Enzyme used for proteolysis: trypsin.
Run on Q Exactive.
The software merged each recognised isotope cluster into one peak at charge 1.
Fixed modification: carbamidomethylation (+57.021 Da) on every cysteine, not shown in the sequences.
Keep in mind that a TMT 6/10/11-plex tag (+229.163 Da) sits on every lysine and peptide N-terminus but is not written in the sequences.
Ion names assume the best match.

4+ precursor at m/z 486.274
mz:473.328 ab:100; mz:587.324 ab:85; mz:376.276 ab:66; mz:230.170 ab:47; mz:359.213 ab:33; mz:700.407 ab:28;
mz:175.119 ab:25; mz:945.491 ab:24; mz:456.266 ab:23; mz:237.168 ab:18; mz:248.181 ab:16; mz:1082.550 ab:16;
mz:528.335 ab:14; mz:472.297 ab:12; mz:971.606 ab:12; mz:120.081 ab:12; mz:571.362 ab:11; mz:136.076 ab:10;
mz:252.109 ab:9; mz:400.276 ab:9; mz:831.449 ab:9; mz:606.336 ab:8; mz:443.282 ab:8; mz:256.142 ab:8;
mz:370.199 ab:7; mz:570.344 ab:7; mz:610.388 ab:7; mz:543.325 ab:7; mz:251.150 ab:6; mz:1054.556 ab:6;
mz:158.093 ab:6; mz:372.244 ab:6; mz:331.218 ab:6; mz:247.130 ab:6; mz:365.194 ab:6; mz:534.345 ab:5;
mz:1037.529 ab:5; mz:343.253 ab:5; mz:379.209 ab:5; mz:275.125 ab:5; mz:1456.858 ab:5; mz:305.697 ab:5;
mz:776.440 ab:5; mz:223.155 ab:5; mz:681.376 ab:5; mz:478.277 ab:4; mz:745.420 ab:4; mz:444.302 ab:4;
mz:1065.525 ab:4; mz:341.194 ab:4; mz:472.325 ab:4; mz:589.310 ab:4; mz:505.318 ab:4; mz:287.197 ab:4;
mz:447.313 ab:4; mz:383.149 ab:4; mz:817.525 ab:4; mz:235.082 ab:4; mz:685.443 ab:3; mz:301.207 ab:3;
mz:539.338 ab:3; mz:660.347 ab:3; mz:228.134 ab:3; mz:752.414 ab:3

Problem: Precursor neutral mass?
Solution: The value is 1941.067 Da, the product of (m/z − 1.00728) and 4.

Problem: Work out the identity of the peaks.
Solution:
| m/z | ion |
|---|---|
| 376.28 | y1 |
| 473.33 | y2 |
| 237.17 | y2++ |
| 610.39 | y3 |
| 305.70 | y3++ |
| 359.21 | b1 |
| 472.30 | b2 |
| 587.32 | b3 |
| 700.41 | b4 |
| 831.45 | b5 |
| 945.49 | b6 |
| 1082.55 | b7 |
| 1065.53 | b7-NH3 |
| 589.31 | b8-H2O++ |
| 331.22 | a1 |
| 444.30 | a2 |
| 1054.56 | a7 |
| 223.16 | int(HL-CO) |
| 247.13 | int(HH-CO) |
| 251.15 | int(HL) |
| 252.11 | int(NH) |
| 275.13 | int(HH) |
| 365.19 | int(NHL) |
| 383.15 | int(MNH) |
| 230.17 | whole tag |

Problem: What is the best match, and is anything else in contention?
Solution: EIDIMNHLHHPK 99%

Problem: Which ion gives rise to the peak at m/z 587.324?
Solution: At m/z 587.324: b3, corresponding to the first 3 residues (EID), charge 1+.